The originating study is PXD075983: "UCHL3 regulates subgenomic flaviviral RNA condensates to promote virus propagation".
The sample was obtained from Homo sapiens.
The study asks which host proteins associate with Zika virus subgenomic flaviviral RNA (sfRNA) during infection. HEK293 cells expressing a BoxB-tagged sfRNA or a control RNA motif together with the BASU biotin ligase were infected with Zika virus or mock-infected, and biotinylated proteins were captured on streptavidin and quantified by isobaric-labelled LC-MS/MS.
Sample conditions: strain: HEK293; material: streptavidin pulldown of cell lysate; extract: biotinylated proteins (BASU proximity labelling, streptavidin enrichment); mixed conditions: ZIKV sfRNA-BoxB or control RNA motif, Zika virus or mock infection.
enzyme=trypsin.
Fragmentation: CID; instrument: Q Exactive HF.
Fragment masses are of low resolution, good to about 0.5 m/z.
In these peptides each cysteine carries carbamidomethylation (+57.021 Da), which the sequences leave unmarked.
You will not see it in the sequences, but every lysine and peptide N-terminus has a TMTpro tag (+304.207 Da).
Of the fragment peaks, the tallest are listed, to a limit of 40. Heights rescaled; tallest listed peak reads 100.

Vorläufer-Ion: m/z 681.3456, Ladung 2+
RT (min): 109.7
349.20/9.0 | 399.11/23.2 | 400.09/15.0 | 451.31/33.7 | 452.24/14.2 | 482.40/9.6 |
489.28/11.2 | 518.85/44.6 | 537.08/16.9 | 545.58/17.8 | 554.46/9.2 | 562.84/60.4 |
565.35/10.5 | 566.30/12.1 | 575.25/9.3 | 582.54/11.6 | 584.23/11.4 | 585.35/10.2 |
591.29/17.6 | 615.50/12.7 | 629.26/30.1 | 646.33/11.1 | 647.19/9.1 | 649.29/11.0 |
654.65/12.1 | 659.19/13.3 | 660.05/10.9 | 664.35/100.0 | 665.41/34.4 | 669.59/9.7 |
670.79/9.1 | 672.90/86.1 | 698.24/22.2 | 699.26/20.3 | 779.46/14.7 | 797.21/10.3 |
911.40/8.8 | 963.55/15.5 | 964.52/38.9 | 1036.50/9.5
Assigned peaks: y3 = 399.11, y5 = 584.23, y6 = 698.24, y7 = 797.21, b1 = 452.24, b2 = 565.35, b3 = 664.35, b6 = 963.55, b3-H2O = 646.33, b3 isotope = 665.41
Interpretation: FLVNGQCGY
How sure: firm
Other candidates: none
Modified residues: only the fixed ones | Molecular formula: C55[13C]7H93N13[15N]2O17S | Calculated monoisotopic mass: 1360.6770 Da | Precursor mass error: -0.3 ppm | Explained intensity: 30% | Cleavages seen: 5 of 8 | Species: Homo sapiens | Specificity: one end was not made by the enzyme | Residues the ladder does not order: G5-Q6, C7-Y9